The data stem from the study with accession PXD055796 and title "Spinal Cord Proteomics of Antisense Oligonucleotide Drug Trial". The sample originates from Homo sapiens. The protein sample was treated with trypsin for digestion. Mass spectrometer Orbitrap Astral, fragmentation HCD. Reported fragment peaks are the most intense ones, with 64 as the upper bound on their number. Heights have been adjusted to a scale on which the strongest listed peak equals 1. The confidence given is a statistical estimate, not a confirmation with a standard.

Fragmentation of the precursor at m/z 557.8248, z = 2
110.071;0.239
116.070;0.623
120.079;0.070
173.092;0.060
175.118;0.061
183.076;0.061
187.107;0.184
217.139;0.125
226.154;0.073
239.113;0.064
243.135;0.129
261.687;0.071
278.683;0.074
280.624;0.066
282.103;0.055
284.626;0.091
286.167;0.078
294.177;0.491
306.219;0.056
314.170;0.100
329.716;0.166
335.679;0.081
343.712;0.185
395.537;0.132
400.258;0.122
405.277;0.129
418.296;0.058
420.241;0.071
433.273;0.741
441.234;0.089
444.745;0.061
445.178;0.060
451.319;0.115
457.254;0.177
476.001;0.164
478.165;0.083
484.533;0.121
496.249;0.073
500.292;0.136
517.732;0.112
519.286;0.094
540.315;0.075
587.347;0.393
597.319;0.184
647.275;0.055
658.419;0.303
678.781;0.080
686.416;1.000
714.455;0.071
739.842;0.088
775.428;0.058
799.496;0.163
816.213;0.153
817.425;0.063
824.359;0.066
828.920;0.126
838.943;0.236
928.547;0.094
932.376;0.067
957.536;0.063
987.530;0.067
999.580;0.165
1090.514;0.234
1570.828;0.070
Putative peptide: [+304.2071]-QPGVLEAP, secure, 99%
Mods: a TMTpro tag on the N-terminus
Intensity explained: 41%
Source protein: Mitogen-activated protein kinase 3 (MAPK3, P27361)
Position in protein: 372-379
Protein's organism: Homo sapiens
Neutral mass: 1113.635 Da
Order taken from the database: P2-G3
Peak annotations:
116.070: y(1)
187.107: y(2)
314.170: int(LEA)
405.277: a(1)
433.273: b(1)
587.347: b(3)
658.419: a(4)
686.416: b(4)
799.496: b(5)
928.547: b(6)
999.580: b(7)